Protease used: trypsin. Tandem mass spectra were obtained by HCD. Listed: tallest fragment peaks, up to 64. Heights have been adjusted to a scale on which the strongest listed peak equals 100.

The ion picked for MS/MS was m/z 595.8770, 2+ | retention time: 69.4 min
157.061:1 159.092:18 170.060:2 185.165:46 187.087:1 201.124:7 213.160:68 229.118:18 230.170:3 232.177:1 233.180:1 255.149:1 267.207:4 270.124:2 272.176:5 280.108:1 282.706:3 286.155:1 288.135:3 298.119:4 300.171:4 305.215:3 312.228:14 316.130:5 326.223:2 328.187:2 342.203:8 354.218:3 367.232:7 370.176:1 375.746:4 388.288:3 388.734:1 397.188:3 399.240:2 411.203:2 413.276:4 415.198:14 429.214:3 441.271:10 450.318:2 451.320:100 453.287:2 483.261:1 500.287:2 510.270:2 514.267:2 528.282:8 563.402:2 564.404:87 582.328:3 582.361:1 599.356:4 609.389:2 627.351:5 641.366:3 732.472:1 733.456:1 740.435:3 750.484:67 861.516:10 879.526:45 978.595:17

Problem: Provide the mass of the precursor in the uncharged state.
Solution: Mass (neutral) 1189.739 Da, computed as (m/z − 1.00728) × 2.

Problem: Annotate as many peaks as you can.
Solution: {"y1": 451.320, "y2": 564.404, "y3": 750.484, "y4": 879.526, "y5": 978.595, "b2": 213.160, "b3": 312.228, "b4": 441.271, "b5": 627.351, "b6": 740.435, "y3-H2O": 732.472, "y3-NH3": 733.456, "y4-H2O": 861.516, "a2": 185.165, "a4": 413.276, "a5": 599.356, "internal VE-CO": 201.124, "internal VE": 229.118, "internal WL-CO": 272.176, "internal EW-CO": 288.135, "internal EW-H2O": 298.119, "internal WL": 300.171, "internal EW": 316.130, "internal LVE": 342.203, "internal VEW-H2O": 397.188, "internal EWL-H2O": 411.203, "internal VEW": 415.198, "internal EWL": 429.214, "internal LVEW": 528.282, "imm W": 159.092, "intact tag": 305.215}

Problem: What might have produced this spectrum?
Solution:
1) VLVEWLK[TMTpro], fairly high